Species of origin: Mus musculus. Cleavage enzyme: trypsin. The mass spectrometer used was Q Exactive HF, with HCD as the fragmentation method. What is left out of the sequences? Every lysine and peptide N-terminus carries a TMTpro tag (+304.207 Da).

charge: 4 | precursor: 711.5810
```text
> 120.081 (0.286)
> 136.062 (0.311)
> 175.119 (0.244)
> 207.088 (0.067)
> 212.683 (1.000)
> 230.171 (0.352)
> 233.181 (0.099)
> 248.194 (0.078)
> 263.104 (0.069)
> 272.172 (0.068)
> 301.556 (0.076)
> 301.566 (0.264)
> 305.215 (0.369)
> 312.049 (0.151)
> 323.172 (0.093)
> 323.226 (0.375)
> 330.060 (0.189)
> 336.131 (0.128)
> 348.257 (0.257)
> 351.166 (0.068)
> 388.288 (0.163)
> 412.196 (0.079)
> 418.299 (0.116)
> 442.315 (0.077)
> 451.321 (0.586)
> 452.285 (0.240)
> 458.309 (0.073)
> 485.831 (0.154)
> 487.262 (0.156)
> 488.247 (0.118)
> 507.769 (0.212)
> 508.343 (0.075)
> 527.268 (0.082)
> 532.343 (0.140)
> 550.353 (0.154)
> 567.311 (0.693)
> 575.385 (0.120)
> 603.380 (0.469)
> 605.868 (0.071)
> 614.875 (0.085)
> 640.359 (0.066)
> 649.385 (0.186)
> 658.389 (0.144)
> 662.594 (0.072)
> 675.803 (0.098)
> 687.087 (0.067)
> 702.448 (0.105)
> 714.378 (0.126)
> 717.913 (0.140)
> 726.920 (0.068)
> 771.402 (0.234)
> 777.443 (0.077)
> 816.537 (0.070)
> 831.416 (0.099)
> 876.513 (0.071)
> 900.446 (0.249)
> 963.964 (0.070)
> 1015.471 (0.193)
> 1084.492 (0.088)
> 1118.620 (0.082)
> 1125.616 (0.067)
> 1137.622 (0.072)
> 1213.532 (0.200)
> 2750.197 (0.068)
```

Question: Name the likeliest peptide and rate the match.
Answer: FDFGEDS(+79.97)EHS(+79.97)EESKK (99%)

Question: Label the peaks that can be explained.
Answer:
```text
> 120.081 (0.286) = immonium F
> 136.062 (0.311) = ?
> 175.119 (0.244) = ?
> 207.088 (0.067) = ?
> 212.683 (1.000) = ?
> 230.171 (0.352) = ?
> 233.181 (0.099) = ?
> 248.194 (0.078) = ?
> 263.104 (0.069) = ?
> 272.172 (0.068) = ?
> 301.556 (0.076) = ?
> 301.566 (0.264) = ?
> 305.215 (0.369) = tag ion
> 312.049 (0.151) = ?
> 323.172 (0.093) = ?
> 323.226 (0.375) = ?
> 330.060 (0.189) = ?
> 336.131 (0.128) = ?
> 348.257 (0.257) = ?
> 351.166 (0.068) = ?
> 388.288 (0.163) = ?
> 412.196 (0.079) = ?
> 418.299 (0.116) = ?
> 442.315 (0.077) = y(2)²⁺
> 451.321 (0.586) = y(1)
> 452.285 (0.240) = b(1)
> 458.309 (0.073) = ?
> 485.831 (0.154) = y(3)²⁺
> 487.262 (0.156) = ?
> 488.247 (0.118) = ?
> 507.769 (0.212) = ?
> 508.343 (0.075) = ?
> 527.268 (0.082) = ?
> 532.343 (0.140) = ?
> 550.353 (0.154) = y(4)²⁺
> 567.311 (0.693) = b(2)
> 575.385 (0.120) = ?
> 603.380 (0.469) = ?
> 605.868 (0.071) = y(5)-H2O²⁺
> 614.875 (0.085) = y(5)²⁺
> 640.359 (0.066) = ?
> 649.385 (0.186) = y(6)-H3PO4²⁺
> 658.389 (0.144) = ?
> 662.594 (0.072) = ?
> 675.803 (0.098) = b(9)-H3PO4²⁺
> 687.087 (0.067) = p-H3PO4⁴⁺
> 702.448 (0.105) = ?
> 714.378 (0.126) = b(3)
> 717.913 (0.140) = y(7)-H3PO4²⁺
> 726.920 (0.068) = ?
> 771.402 (0.234) = b(4)
> 777.443 (0.077) = ?
> 816.537 (0.070) = ?
> 831.416 (0.099) = ?
> 876.513 (0.071) = ?
> 900.446 (0.249) = b(5)
> 963.964 (0.070) = ?
> 1015.471 (0.193) = b(6)
> 1084.492 (0.088) = b(7)-H3PO4
> 1118.620 (0.082) = ?
> 1125.616 (0.067) = ?
> 1137.622 (0.072) = ?
> 1213.532 (0.200) = b(8)-H3PO4
> 2750.197 (0.068) = ?
```

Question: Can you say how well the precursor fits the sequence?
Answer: The computed m/z is 711.5803; the error is therefore +1.0 ppm.

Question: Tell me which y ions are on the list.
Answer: y1, y2, y3, y4 and y5.